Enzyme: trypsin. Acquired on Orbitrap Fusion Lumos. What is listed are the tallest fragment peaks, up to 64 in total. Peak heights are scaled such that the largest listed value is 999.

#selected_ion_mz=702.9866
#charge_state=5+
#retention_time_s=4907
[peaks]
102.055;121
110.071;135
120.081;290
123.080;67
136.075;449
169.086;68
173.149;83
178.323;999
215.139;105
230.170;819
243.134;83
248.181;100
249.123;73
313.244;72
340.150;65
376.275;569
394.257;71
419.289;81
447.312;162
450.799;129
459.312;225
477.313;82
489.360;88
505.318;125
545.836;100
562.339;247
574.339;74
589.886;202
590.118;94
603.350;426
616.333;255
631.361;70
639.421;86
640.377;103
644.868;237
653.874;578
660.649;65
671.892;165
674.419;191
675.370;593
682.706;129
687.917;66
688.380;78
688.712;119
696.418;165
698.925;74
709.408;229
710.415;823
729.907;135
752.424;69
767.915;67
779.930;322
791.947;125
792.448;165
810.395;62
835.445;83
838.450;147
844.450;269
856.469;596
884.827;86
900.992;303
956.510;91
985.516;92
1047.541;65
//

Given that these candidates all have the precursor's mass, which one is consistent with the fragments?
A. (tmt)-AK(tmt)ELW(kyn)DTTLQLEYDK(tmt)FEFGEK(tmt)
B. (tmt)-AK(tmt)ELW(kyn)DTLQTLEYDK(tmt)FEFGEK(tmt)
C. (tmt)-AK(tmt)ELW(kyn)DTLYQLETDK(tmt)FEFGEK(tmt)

Candidate C.

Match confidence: fairly high, 90%
Peak labels: y1 at 376.275, y2 at 505.318, y3 at 562.339, y4 at 709.408, y5 at 838.450, y6 at 985.516, y7^2+ at 671.892, y9^2+ at 779.930, y10^2+ at 844.450, y11^2+ at 900.992, b3^2+ at 394.257, b4^2+ at 450.799, b5^2+ at 545.836, b6^2+ at 603.350, b7^2+ at 653.874, b8^2+ at 710.415, b9^2+ at 791.947, y10-18^2+ at 835.445, y12-17^2+ at 956.510, b7-18^2+ at 644.868, TL internal at 215.139, EL internal at 243.134, TDK(tmt) internal at 574.339, Imm-E at 102.055, Imm-F at 120.081, Imm-Y at 136.075, cleaved tag at 230.170, b9^2+ isotope at 792.448